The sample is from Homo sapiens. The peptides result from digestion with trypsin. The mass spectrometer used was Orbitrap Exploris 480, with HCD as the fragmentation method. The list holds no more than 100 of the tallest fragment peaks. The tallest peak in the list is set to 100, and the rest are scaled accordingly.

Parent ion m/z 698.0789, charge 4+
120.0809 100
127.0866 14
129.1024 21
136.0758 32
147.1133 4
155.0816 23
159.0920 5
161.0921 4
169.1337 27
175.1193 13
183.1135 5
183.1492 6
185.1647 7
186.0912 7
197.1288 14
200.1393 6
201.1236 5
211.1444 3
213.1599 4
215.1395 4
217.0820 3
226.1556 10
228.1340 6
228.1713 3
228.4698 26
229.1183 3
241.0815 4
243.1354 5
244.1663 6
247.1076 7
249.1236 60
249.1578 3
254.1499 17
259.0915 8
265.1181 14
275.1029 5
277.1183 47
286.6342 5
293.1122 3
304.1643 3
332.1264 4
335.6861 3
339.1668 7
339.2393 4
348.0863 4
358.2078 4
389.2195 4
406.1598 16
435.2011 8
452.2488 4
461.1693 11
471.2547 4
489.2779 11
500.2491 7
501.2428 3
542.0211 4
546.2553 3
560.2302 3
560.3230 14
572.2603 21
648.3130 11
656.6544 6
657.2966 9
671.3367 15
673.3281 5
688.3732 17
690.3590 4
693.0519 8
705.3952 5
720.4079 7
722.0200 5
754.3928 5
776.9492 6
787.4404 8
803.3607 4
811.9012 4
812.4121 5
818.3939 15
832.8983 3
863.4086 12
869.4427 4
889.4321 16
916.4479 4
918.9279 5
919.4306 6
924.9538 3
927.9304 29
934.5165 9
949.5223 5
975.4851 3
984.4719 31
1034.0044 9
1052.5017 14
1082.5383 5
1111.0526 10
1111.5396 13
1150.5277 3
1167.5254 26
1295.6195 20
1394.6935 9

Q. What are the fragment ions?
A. {"y1": 175.1193, "y2": 304.1643, "y3": 435.2011, "y4": 572.2603, "y4++": 286.6342, "y5": 671.3367, "y6": 818.3939, "y7": 889.4321, "y8": 1052.5017, "y10": 1295.6195, "y10++": 648.3130, "y11": 1394.6935, "y12++": 754.3928, "y14++": 863.4086, "y15++": 927.9304, "y16++": 984.4719, "y16+++": 656.6544, "y17++": 1034.0044, "y18++": 1082.5383, "y18+++": 722.0200, "y19++": 1111.0526, "b2": 277.1183, "b3": 406.1598, "b14++": 811.9012, "y15-H2O++": 918.9279, "y15-NH3++": 919.4306, "a2": 249.1236, "internal GP-CO": 127.0866, "internal GP": 155.0816, "internal PV-CO": 169.1337, "internal VI-CO": 185.1647, "internal PV": 197.1288, "internal DI-CO": 201.1236, "internal VI": 213.1599, "internal IE-CO": 215.1395, "internal VK": 228.1713, "internal DI": 229.1183, "internal EE-H2O": 241.0815, "internal IE": 243.1354, "internal GPV": 254.1499, "internal EE": 259.0915, "internal EY-CO": 265.1181, "internal EY-H2O": 275.1029, "internal EY": 293.1122, "internal CDI": 332.1264, "internal ECD": 348.0863, "internal IECD": 461.1693, "internal PVIECD": 657.2966, "F immonium": 120.0809, "Y immonium": 136.0758}

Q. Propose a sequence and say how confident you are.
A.
1. FEEYGPVIECDIVKDYAFVHMER, probability 0.99

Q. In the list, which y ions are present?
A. y1, y2, y3, y4, y5, y6, y7, y8, y10, y11, y12, y14, y15, y16, y17, y18 and y19.

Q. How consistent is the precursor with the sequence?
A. The calculated m/z comes out at 698.0792, for an error of -0.4 ppm.